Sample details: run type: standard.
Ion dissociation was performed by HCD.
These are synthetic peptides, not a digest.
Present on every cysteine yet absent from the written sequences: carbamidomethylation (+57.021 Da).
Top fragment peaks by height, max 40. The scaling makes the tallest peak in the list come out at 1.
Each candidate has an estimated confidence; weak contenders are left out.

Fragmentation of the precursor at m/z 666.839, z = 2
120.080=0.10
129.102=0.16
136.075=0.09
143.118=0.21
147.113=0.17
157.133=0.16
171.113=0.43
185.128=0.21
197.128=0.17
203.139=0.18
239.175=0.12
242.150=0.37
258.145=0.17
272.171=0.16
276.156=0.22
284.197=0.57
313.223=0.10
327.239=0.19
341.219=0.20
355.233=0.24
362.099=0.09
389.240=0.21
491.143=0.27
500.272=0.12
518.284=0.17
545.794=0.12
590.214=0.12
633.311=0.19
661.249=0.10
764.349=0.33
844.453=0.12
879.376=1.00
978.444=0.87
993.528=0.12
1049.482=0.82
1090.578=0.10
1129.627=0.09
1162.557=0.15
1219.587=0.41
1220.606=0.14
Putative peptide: IGLAVDMDEIEK (firm)
Calculated monoisotopic mass: 1331.6643 Da
Intensity explained: 81%
Neutral mass: 1331.663 Da
Stretches of unproven order: none
Marked peaks: y1-18 129.102 | a2 143.118 | y1 147.113 | int. LA-28 157.133 | b2 171.113 | int. LA 185.128 | int. GLA 242.150 | y2-18 258.145 | y2 276.156 | b3 284.197 | a4 327.239 | int. GLAV 341.219 | b4 355.233 | int. DMD 362.099 | y3 389.240 | int. DMDE 491.143 | y4-18 500.272 | y4 518.284 | y5 633.311 | y6 764.349 | y7 879.376 | y8 978.444 | y9 1049.482 | y10 1162.557 | y11 1219.587